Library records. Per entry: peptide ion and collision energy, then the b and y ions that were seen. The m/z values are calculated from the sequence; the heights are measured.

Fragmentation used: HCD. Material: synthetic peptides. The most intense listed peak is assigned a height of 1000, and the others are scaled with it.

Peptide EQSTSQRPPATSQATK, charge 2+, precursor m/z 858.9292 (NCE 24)
147.113[270] "y1+"
248.160[590] "y2+"
258.108[200] "b2+"
319.198[430] "y3+"
534.288[340] "y5+"
635.336[200] "y6+"
730.379[390] "y14++"
735.353[450] "b14++"
785.876[620] "b15++"
794.408[910] "y15++"
817.380[1000] "b7+"
900.479[980] "y9+"
1082.522[240] "b10+"
1183.570[210] "b11+"
1398.661[280] "b13+"
1459.750[150] "y14+"
1469.698[510] "b14+"
1570.746[280] "b15+"

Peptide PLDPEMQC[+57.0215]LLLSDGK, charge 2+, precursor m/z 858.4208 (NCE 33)
147.113[160] "y1+"
204.134[300] "y2+"
211.144[450] "b2+"
319.161[60] "y3+"
326.171[1000] "b3+"
406.193[290] "y4+"
519.277[270] "y5+"
632.361[220] "y6+"
683.307[80] "b6+"
695.839[290] "y12++"
745.445[140] "y7+"
811.365[60] "b7+"
905.476[200] "y8+"
1033.535[140] "y9+"
1084.480[60] "b9+"
1164.575[220] "y10+"
1197.564[70] "b10+"
1293.618[80] "y11+"
1390.671[680] "y12+"
1505.697[190] "y13+"

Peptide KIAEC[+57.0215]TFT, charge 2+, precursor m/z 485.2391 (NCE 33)
120.066[1000] "y1+"
221.637[10] "b4++"
242.186[70] "b2+"
267.134[230] "y2+"
301.652[40] "b5++"
313.223[100] "b3+"
442.266[220] "b4+"
528.212[10] "y4+"
602.297[210] "b5+"
703.344[520] "b6+"
850.413[160] "b7+"

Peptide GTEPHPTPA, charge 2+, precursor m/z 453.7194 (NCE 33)
159.076[150] "b2+"
187.108[1000] "y2+"
385.208[180] "y4+"
522.267[80] "y5+"
619.320[210] "y6+"
720.331[120] "b7+"
748.362[50] "y7+"

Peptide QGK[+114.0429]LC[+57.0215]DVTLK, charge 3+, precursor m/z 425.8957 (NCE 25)
147.113[330] "y1+"
186.087[40] "b2+"
214.616[10] "b3++"
230.660[30] "y4++"
260.197[200] "y2+"
271.158[40] "b4++"
351.174[30] "b5++"
361.245[560] "y3+"
368.189[250] "y6++"
424.731[60] "y7++"
428.225[40] "b3+"
460.313[410] "y4+"
541.309[110] "b4+"
545.800[100] "y8++"
574.311[70] "y9++"
575.340[1000] "y5+"
735.371[650] "y6+"
848.455[110] "y7+"

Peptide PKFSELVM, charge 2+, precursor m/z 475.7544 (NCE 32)
150.058[1000] "y1+"
226.155[250] "b2+"
249.127[270] "y2+"
351.695[90] "b6++"
373.223[90] "b3+"
460.255[50] "b4+"
589.298[200] "b5+"
702.382[830] "b6+"
801.451[210] "b7+"

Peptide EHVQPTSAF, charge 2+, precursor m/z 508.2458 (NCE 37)
166.086[1000] "y1+"
237.123[160] "y2+"
267.109[460] "b2+"
324.155[20] "y3+"
366.177[470] "b3+"
494.236[580] "b4+"
522.256[30] "y5+"
692.336[30] "b6+"
779.368[40] "b7+"
850.405[30] "b8+"

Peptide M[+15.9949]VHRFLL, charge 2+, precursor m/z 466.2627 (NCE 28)
132.102[300] "y1+"
245.186[100] "y2+"
247.111[110] "b2+"
270.639[150] "b4++"
343.211[450] "y5++"
344.173[700] "b5++"
384.170[120] "b3+"
400.715[440] "b6++"
540.271[160] "b4+"
548.355[350] "y4+"
685.414[1000] "y5+"
687.340[210] "b5+"
784.483[120] "y6+"
800.424[160] "b6+"

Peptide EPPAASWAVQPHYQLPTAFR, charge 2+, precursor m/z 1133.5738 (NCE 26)
591.325[333] "y5+"
704.409[83] "y6+"
739.341[83] "b7+"
810.378[125] "b8+"
832.468[125] "y7+"
900.963[83] "y15++"
909.446[208] "b9+"
936.481[83] "y16++"
995.531[83] "y8+"
1020.526[250] "y18++"
1037.505[292] "b10+"
1069.052[750] "y19++"
1229.643[1000] "y10+"
1357.701[375] "y11+"
1456.770[125] "y12+"
1527.807[167] "y13+"
1675.823[83] "b15+"

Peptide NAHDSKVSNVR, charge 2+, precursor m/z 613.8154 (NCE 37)
175.119[300] "y1+"
186.087[50] "b2+"
274.187[50] "y2+"
323.146[170] "b3+"
395.233[10] "y7++"
438.173[110] "b4+"
452.746[70] "y8++"
475.262[300] "y4+"
521.275[730] "y9++"
525.205[30] "b5+"
556.794[130] "y10++"
574.331[390] "y5+"
653.300[10] "b6+"
702.426[230] "y6+"
752.369[20] "b7+"
789.458[920] "y7+"
904.485[1000] "y8+"
1041.544[160] "y9+"